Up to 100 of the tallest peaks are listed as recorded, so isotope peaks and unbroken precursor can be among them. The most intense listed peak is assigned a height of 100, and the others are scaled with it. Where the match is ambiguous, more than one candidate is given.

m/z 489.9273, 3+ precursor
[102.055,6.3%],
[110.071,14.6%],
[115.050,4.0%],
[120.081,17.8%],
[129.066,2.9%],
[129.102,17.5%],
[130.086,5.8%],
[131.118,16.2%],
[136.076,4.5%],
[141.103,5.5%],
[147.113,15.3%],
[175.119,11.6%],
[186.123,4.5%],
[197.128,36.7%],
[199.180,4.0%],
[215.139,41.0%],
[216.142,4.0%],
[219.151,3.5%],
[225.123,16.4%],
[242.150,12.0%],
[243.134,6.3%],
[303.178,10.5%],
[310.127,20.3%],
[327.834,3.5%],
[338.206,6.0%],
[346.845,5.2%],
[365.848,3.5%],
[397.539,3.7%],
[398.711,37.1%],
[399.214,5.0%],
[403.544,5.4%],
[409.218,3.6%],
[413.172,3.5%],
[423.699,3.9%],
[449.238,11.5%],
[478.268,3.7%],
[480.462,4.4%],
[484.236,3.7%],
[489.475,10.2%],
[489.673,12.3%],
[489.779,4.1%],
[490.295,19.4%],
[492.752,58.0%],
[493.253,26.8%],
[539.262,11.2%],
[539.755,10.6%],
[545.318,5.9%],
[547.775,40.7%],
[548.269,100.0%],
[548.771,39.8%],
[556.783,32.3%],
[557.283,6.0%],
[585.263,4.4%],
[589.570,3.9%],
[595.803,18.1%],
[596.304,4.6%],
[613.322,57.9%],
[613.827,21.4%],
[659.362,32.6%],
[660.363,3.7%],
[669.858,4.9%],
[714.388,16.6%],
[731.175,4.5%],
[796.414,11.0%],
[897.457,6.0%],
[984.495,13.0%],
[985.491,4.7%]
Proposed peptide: ELLQSTHNK[+114.0429]QR [confident, 99%]
Molecular formula: C60H102N22O21
Intensity explained: 67%
Bond coverage: 10 of 10
Precursor neutral mass: 1466.760 Da
Order not fixed by the main ion series: none
Assignments: [(548.269, "y8-NH3 2+"), (492.752, "y7 2+"), (613.322, "y9 2+"), (215.139, "a2"), (547.775, "y8-H2O 2+"), (548.771, "y8-NH3 2+ iso1"), (398.711, "y5 2+"), (659.362, "y4"), (556.783, "y8 2+"), (493.253, "y7 2+ iso1"), (613.827, "y9 2+ iso1"), (225.123, "b2-H2O"), (110.071, "H immonium"), (984.495, "y7"), (242.150, "internal LQ"), (175.119, "y1"), (449.238, "y6 2+"), (796.414, "y5"), (303.178, "y2"), (102.055, "a1"), (243.134, "b2"), (557.283, "y8 2+ iso1"), (897.457, "y6"), (338.206, "b3-H2O"), (545.318, "y3"), (399.214, "y5 2+ iso1"), (669.858, "y10 2+"), (985.491, "y7 iso1"), (216.142, "a2 iso1"), (484.236, "y7-NH3 2+"), (660.363, "y4 iso1"), (409.218, "y9 3+")]

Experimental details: The sample was obtained from Mus musculus. Sample conditions: material: macrophages; treatment: lipopolysaccharide; extract: K-ε-GG ubiquitin remnant peptide enrichment. The sample was digested using trypsin. How were the spectra acquired? On Q Exactive, using HCD.